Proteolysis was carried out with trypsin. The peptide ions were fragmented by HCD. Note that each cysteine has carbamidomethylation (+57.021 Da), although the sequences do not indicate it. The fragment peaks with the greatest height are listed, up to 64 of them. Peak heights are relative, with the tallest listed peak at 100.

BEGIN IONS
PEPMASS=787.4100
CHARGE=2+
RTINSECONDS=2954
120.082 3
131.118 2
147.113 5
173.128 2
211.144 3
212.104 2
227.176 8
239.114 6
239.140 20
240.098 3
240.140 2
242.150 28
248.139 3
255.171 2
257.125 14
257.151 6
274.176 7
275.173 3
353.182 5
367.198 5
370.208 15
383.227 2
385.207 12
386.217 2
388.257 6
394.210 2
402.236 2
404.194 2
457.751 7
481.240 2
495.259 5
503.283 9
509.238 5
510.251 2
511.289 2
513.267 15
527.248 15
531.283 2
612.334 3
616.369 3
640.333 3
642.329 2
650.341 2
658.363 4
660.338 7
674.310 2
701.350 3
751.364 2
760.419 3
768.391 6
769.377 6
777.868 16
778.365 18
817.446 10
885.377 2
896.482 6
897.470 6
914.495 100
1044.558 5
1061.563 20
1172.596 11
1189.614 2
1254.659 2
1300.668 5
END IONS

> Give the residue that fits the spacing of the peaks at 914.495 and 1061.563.
A gap of 147.068 fits phenylalanine (F), residue mass 147.068.

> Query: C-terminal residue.
Residue: lysine (K).

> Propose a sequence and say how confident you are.
1. [Acetyl]-TLQQFPGGSIDLQK	0.90

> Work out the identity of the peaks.
  914.495 y9
  242.150 int. LQ
  1061.563 y10
  239.140 b2-H2O
  513.267 b4
  370.208 int. LQQ
  527.248 int. PGGSID
  257.125 int. QQ
  385.207 b3
  1172.596 y11-NH3
  817.446 y8
  503.283 y4
  660.338 b5
  457.751 y9²⁺
  388.257 y3
  257.151 b2
  897.470 y9-NH3
  896.482 y9-H2O
  1300.668 y12-NH3
  147.113 y1
  367.198 b3-H2O
  495.259 b4-H2O
  760.419 y7
  120.082 imm(F)
  275.173 y2
  616.369 y5
  642.329 b5-H2O
  1189.614 y11
  404.194 int. QQF
  212.104 int. PGG
  650.341 y12-H2O²⁺
  531.283 y10²⁺

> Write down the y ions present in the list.
y1, y2, y3, y4, y5, y7, y8, y9, y10 and y11.

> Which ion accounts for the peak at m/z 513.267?
The peak at m/z 513.267 is b4: the first 4 residues (TLQQ), charge 1+.